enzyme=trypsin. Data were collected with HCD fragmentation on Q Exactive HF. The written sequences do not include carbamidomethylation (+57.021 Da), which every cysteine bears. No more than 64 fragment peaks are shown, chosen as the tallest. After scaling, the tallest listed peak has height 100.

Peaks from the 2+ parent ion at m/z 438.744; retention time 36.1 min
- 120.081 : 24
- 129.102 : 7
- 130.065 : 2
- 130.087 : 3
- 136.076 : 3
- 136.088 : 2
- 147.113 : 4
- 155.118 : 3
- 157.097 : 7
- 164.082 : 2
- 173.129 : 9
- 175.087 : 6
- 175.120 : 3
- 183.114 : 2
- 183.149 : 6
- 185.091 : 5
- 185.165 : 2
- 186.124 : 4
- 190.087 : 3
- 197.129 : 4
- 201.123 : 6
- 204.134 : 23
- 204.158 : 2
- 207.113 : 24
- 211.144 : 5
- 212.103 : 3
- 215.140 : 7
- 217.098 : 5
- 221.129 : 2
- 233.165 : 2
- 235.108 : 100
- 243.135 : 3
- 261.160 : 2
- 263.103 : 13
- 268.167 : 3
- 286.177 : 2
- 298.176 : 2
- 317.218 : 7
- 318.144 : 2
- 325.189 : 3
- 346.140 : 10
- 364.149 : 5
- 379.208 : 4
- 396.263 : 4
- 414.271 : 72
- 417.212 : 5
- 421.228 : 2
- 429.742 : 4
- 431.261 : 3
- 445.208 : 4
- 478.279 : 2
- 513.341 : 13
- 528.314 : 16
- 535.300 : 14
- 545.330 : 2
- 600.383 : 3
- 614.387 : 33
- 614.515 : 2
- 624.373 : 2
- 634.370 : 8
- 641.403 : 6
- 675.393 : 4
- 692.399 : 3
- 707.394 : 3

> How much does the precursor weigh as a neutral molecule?
875.473 Da, calculated as (m/z − 1.00728) × 2.

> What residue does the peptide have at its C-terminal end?
Lysine, written K.

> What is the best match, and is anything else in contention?
DFTVPIGK
Probability correct: 0.99
Alternative assignments: -

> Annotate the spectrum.
147.113  y(1)
204.134  y(2)
317.218  y(3)
414.271  y(4)
513.341  y(5)
614.387  y(6)
263.103  b(2)
364.149  b(3)
129.102  y(1)-H2O
130.087  y(1)-NH3
186.124  y(2)-H2O
396.263  y(4)-H2O
346.140  b(3)-H2O
445.208  b(4)-H2O
235.108  a(2)
429.742  p-H2O^2
173.129  TV-CO internal
183.114  TV-H2O internal
183.149  PI-CO internal
197.129  VP internal
201.123  TV internal
211.144  PI internal
268.167  PIG internal
298.176  TVP internal
120.081  imm(F)
Apparently also in the isolation window: ELVGVFGR, charge 2, m/z 438.75; its peaks: y(1) 175.120, b(2) 243.135, y(3) 379.208, y(4) 478.279, y(5) 535.300, y(6) 634.370